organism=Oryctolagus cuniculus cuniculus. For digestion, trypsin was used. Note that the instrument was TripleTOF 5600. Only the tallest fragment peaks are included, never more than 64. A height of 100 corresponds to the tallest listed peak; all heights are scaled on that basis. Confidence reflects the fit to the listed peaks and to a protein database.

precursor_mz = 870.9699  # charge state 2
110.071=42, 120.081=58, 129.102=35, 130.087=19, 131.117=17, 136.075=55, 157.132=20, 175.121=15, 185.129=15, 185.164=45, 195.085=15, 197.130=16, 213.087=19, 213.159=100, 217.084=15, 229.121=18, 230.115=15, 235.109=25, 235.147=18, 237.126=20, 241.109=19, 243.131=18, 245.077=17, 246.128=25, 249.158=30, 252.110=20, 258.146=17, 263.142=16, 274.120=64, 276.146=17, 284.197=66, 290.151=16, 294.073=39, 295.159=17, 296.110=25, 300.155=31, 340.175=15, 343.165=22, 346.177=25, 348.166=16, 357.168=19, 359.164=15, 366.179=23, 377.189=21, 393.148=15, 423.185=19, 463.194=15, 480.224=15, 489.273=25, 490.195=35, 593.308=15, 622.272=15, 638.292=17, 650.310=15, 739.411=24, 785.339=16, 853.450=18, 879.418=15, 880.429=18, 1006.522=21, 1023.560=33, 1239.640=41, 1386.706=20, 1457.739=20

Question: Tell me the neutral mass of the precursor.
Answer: 1739.925 Da. Working: subtract the proton mass 1.00728 from the m/z, then multiply by 2.

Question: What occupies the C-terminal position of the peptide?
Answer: Lysine [K].

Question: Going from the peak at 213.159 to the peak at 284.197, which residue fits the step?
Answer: It works out to 71.038, which fits alanine (A) (residue mass 71.037).

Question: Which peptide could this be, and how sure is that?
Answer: VLAAFSEGLNHLDNLK
Estimated probability: 99%

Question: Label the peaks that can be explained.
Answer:
y(4)	489.273
y(6)	739.411
y(7)	853.450
y(9)	1023.560
y(11)	1239.640
y(12)	1386.706
y(13)	1457.739
b(2)	213.159
b(3)	284.197
y(1)-H2O	129.102
y(1)-NH3	130.087
y(9)-NH3	1006.522
a(2)	185.164
internal-AAF	290.151
internal-EGL	300.155
internal-HLD	366.179
internal-NHLD	480.224
H immonium	110.071
F immonium	120.081

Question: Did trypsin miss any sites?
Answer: Missed cleavages: none.

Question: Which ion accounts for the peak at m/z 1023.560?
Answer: The peak at m/z 1023.560 is y(9): the last 9 residues (GLNHLDNLK), charge 1+.

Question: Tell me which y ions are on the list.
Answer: y4, y6, y7, y9, y11, y12 and y13.